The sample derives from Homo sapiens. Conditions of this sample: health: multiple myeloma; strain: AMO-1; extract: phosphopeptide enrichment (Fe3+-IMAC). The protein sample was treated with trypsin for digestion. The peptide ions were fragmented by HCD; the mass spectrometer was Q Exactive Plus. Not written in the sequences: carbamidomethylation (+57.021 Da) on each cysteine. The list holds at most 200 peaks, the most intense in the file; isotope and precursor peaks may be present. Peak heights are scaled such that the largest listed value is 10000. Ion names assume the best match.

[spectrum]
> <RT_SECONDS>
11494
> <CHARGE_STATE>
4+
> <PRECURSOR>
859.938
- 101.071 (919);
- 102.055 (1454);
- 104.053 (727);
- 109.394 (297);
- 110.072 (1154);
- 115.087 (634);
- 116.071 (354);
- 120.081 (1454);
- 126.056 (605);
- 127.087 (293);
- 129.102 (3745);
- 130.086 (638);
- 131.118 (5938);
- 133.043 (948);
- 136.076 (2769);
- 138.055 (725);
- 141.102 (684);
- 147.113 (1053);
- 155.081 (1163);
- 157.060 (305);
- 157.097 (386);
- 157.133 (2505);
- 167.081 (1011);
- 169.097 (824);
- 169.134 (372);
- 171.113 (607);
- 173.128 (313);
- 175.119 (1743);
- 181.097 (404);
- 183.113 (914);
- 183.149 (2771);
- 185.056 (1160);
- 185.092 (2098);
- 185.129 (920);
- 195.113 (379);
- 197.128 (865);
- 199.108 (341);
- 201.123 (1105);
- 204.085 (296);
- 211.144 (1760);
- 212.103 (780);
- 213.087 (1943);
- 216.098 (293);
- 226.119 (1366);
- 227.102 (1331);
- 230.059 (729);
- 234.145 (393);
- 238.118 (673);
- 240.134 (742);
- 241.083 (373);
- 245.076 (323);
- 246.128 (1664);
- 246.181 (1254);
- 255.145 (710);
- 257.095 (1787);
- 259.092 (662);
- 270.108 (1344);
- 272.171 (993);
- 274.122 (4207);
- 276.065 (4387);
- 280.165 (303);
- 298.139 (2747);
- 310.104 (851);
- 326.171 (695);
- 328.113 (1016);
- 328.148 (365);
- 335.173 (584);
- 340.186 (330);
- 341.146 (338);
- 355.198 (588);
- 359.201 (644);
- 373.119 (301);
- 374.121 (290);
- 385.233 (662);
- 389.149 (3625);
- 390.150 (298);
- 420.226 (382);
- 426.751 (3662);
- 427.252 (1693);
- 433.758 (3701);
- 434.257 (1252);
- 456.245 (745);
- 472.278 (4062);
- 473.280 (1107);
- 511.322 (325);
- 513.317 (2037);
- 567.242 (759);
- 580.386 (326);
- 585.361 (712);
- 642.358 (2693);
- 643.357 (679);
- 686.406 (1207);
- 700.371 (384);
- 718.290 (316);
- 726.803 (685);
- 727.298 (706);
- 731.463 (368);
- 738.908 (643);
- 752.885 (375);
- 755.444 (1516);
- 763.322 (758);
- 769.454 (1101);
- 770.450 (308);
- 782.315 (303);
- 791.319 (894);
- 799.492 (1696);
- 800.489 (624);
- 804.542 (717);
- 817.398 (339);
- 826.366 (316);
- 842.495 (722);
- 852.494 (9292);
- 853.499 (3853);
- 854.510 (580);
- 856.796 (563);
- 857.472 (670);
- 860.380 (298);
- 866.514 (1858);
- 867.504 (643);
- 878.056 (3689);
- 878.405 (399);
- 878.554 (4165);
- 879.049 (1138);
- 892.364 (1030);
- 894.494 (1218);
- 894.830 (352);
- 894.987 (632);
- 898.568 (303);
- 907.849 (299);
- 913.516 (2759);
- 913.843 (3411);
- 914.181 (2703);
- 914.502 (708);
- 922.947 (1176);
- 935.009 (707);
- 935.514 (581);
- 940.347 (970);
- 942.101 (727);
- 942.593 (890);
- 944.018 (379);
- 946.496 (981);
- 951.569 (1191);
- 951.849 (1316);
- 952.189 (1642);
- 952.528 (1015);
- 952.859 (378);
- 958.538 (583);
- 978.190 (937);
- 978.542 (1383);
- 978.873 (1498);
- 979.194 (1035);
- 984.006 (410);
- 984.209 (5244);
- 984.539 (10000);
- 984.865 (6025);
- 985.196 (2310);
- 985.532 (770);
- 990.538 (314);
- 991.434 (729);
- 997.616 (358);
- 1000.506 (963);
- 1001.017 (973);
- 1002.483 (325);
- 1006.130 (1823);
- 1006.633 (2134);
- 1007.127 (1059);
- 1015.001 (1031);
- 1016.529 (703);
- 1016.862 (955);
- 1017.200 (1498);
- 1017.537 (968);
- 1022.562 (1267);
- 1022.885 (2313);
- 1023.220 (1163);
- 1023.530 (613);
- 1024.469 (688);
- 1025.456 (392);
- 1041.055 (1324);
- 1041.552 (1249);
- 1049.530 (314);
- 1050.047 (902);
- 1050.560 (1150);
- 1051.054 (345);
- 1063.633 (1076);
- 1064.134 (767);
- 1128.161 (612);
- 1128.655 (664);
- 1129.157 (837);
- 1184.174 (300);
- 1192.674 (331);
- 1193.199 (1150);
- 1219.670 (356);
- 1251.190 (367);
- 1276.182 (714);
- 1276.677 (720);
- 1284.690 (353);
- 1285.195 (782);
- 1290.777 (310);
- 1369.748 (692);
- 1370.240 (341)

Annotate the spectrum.
| m/z | ion |
|---|---|
| 101.071 | imm Q |
| 102.055 | imm E |
| 133.043 | imm C(cam) |
| 175.119 | y_1 |
| 246.128 | a_2 |
| 255.145 | y_2-17 |
| 270.108 | PDG internal |
| 272.171 | y_2 |
| 274.122 | b_2 |
| 328.113 | DPD internal |
| 340.186 | PIE internal |
| 373.119 | CDP internal |
| 374.121 | DEE internal |
| 389.149 | b_3 |
| 390.150 | b_3 isotope |
| 426.751 | y_7^2+ |
| 427.252 | y_7^2+ isotope |
| 513.317 | y_4 |
| 642.358 | y_5 |
| 643.357 | y_5 isotope |
| 755.444 | y_6 |
| 852.494 | y_7 |
| 853.499 | y_7 isotope |
| 854.510 | y_7 2nd isotope |
| 878.056 | y_15^2+ |
| 878.554 | y_15^2+ isotope |
| 879.049 | y_15^2+ 2nd isotope |
| 942.101 | y_16^2+ |
| 951.569 | y_8 |
| 997.616 | y_17-17^2+ |
| 1006.130 | y_17^2+ |
| 1006.633 | y_17^2+ isotope |
| 1007.127 | y_17^2+ 2nd isotope |
| 1063.633 | y_18^2+ |
| 1064.134 | y_18^2+ isotope |
| 1128.161 | y_19^2+ |
| 1128.655 | y_19^2+ isotope |
| 1129.157 | y_19^2+ 2nd isotope |
| 1184.174 | y_20-17^2+ |
| 1192.674 | y_20^2+ |
| 1369.748 | y_24-98^2+ |
| 1370.240 | y_24-98^2+ isotope |

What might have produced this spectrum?
LCDPDGLS[Phospho]DEEDQKPVRLPLKVPIELQPR
ID confidence: very high, 99%

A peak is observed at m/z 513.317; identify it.
The annotation at m/z 513.317 is y_4, which stands for the last 4 residues (LQPR), charge 1+.